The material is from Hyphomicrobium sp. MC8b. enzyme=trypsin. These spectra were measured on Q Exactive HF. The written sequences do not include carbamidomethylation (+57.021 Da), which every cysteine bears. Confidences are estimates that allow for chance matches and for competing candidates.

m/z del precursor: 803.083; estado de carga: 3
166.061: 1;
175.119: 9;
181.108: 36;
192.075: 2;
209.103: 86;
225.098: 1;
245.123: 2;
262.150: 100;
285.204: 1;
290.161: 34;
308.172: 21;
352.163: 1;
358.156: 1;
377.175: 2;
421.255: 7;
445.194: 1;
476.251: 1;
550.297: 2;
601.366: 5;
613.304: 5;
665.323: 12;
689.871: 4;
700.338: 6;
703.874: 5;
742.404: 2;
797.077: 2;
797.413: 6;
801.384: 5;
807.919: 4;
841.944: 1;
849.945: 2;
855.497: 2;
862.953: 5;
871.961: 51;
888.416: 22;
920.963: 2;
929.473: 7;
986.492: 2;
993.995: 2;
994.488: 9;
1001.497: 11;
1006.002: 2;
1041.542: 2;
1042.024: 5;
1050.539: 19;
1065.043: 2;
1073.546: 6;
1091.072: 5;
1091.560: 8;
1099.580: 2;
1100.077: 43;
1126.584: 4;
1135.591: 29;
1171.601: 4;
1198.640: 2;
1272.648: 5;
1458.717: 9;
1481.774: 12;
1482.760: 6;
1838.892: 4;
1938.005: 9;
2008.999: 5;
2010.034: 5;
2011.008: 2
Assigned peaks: 175.119 is y1, 181.108 is a2, 209.103 is b2, 225.098 is int. SH, 245.123 is y2-17, 262.150 is y2, 285.204 is int. KR, 290.161 is b3-18, 308.172 is b3, 352.163 is int. HVD, 377.175 is y3, 421.255 is b4, 476.251 is y4, 550.297 is b5, 613.304 is y5, 700.338 is y6, 703.874 is b13^2, 797.077 is parent-18^3, 797.413 is parent-17^3, 801.384 is y7, 888.416 is y8, 920.963 is y17-17^2, 929.473 is y17^2, 993.995 is y18^2, 1001.497 is y9, 1041.542 is y19-18^2, 1042.024 is y19-17^2, 1050.539 is y19^2, 1065.043 is b20-17^2, 1073.546 is b20^2, 1091.072 is y20-18^2, 1091.560 is y20-17^2, 1100.077 is y20^2, 1126.584 is y21-18^2, 1135.591 is y21^2, 1171.601 is y11
Best candidate: HAVLEEKRGESGLISTSHVDSR (confidence 0.50); or HAVLEEKRGESGIISTSHVDSR (confidence 0.50)
Leucine and isoleucine cannot be told apart here.
Measured neutral mass: 2406.227 Da